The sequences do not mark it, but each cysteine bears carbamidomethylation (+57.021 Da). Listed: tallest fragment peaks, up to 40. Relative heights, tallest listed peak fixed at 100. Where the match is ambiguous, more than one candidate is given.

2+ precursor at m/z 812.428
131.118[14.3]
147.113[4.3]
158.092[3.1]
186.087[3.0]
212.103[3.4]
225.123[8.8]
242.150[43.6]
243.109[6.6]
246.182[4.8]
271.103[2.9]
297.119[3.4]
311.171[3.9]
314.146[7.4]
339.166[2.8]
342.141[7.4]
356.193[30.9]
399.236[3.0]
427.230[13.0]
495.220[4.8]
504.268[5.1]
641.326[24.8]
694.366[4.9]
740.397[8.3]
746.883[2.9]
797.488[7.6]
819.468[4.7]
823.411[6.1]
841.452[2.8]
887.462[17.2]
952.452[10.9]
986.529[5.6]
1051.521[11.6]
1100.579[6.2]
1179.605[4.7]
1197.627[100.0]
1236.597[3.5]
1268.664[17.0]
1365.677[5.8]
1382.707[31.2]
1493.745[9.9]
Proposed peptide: IQNAPNVFVHEEVK (confidence 0.99)
Modified residues: none
Theoretical neutral mass: 1622.8417 Da
Intensity explained: 83%
Bond coverage: 11 of 13
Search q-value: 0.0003
Organism: Nitrososphaera viennensis
Observed mass: 1622.841 Da
Order taken from the database: I1-Q2
Fragment matches:
131.118[14.3] (?)
147.113[4.3] (y1)
158.092[3.1] (NA-CO internal)
186.087[3.0] (NA internal)
212.103[3.4] (PN internal)
225.123[8.8] (b2-NH3)
242.150[43.6] (b2)
243.109[6.6] (QN internal)
246.182[4.8] (y2)
271.103[2.9] (?)
297.119[3.4] (?)
311.171[3.9] (PNV internal)
314.146[7.4] (QNA internal)
339.166[2.8] (b3-NH3)
342.141[7.4] (?)
356.193[30.9] (b3)
399.236[3.0] (a4)
427.230[13.0] (b4)
495.220[4.8] (VHEE internal)
504.268[5.1] (y4)
641.326[24.8] (y5)
694.366[4.9] (PNVFVH internal)
740.397[8.3] (y6)
746.883[2.9] (y13-H2O++)
797.488[7.6] (?)
819.468[4.7] (?)
823.411[6.1] (?)
841.452[2.8] (?)
887.462[17.2] (y7)
952.452[10.9] (?)
986.529[5.6] (y8)
1051.521[11.6] (?)
1100.579[6.2] (y9)
1179.605[4.7] (?)
1197.627[100.0] (y10)
1236.597[3.5] (?)
1268.664[17.0] (y11)
1365.677[5.8] (y12-NH3)
1382.707[31.2] (y12)
1493.745[9.9] (y13-NH3)

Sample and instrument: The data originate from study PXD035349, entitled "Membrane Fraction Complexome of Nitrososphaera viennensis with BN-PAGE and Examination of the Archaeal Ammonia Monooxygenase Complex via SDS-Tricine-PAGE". The sample was taken from Nitrososphaera viennensis EN76. Sample conditions: strain: EN76; material: membrane fraction; medium: freshwater medium with ammonium chloride and pyruvate; setting: continuous bioreactor culture; extract: n-dodecyl-beta-D-maltoside solubilised membrane proteins, gel bands. Digestion protease: trypsin. What were the spectra measured on? Q Exactive HF. Where isotope peaks gave a fragment's charge, it was converted to its singly charged m/z.